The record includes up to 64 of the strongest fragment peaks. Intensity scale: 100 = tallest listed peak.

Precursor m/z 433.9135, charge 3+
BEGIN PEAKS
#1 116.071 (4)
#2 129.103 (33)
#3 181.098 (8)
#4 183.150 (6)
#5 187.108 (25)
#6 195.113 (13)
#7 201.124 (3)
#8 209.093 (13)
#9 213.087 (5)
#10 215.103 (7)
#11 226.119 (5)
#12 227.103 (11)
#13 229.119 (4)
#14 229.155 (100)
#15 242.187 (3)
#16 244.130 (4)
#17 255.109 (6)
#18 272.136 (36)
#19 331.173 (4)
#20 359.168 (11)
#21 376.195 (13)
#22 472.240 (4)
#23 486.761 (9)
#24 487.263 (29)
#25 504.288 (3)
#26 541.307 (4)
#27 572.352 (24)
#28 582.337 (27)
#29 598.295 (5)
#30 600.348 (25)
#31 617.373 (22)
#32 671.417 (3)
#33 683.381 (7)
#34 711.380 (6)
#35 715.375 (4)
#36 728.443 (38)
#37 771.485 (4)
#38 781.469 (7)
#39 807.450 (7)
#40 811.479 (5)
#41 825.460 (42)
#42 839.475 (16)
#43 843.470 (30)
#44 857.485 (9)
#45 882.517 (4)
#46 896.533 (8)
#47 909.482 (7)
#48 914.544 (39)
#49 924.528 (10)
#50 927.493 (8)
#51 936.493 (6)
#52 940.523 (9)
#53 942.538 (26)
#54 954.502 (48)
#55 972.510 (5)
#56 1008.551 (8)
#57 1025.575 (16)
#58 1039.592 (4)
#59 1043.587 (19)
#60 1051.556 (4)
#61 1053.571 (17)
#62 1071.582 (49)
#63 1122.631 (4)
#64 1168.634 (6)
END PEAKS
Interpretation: RDSKLKDVEPL [secure, 99%]
Modifications: none | Precursor mass error: -0.6 ppm | Matched intensity: 65% | Protein match: Glucosidase 2 subunit beta (CELE_ZK1307.8, G5EC87) | Measured neutral mass: 1298.719 Da
Peak identities:
187.108,internal DV-CO
201.124,internal VE-CO
209.093,internal EP-H2O
215.103,internal DV
227.103,internal EP
229.119,internal VE
229.155,y2
242.187,internal KL
244.130,internal KD
255.109,b2-NH3
272.136,b2
331.173,a3
359.168,b3
472.240,internal KDVE
487.263,b4
572.352,a5
582.337,b5-H2O
600.348,b5
728.443,b6
825.460,b7-H2O
843.470,b7
914.544,a8
924.528,b8-H2O
942.538,b8
1043.587,a9
1053.571,b9-H2O
1071.582,b9
1168.634,b10

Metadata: The sample was taken from Caenorhabditis elegans. Sample conditions: strain: syp-4::ha(ie29); gfp::cosa-1(meIs8); genotype: HA-tagged SYP-4, GFP-tagged COSA-1; material: meiotic nuclei from germline; time: young adult (48 hours after L1); medium: peptone-enriched nematode growth medium with E. coli OP50; treatment: bait: anti-HA antibody (SYP-4::HA); extract: anti-HA immunoprecipitation, in-gel digestion. Digestion protease: chymotrypsin.